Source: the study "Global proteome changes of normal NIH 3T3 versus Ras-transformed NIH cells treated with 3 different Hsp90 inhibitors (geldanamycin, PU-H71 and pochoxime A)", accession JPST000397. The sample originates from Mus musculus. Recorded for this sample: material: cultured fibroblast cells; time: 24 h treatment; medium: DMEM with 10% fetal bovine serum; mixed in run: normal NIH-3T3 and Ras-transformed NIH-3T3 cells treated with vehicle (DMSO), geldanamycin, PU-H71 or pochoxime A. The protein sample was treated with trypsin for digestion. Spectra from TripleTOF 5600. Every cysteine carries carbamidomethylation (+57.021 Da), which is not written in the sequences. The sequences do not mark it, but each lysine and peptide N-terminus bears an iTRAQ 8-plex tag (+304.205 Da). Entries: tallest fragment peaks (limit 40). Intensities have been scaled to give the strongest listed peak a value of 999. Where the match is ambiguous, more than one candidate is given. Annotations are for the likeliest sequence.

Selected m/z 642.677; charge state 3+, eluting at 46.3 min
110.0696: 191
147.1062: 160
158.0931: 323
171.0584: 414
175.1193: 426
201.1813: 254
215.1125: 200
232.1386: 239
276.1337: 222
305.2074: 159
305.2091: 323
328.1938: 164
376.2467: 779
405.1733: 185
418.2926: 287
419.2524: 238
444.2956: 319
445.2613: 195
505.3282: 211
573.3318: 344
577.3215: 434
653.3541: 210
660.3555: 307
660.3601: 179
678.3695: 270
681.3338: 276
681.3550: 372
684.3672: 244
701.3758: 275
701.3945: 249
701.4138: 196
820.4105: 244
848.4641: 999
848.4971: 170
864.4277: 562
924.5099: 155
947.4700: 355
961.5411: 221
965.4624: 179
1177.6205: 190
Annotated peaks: 848.4641 y7; 376.2467 b1; 864.4277 b6; 577.3215 b3; 175.1193 y1; 947.4700 b7-H2O; 573.3318 y5; 158.0931 y1-NH3; 305.2091 tag ion; 444.2956 y4; 678.3695 b4; 701.3945 y6; 684.3672 y6-NH3; 232.1386 y2; 276.1337 int(FQ); 961.5411 y8; 215.1125 y2-NH3; 1177.6205 y10; 405.1733 int(FQE); 660.3601 b4-H2O; 328.1938 y3-NH3
Candidate: ASNTADTLFQEVLGR, probability 99%
PTMs: only the fixed ones
Elemental formula: C76[13C]7H136N23[15N]O28
Calculated monoisotopic mass: 1925.0161 Da
Share of listed intensity explained: 62%
Backbone bonds with an ion: 12 of 14
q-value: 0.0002
Source protein: Exocyst complex component 2 (Exoc2, Q9D4H1)
Residues: 249-263
Measured neutral mass: 1925.009 Da
Residues the ladder does not order: S2-N3, V12-L13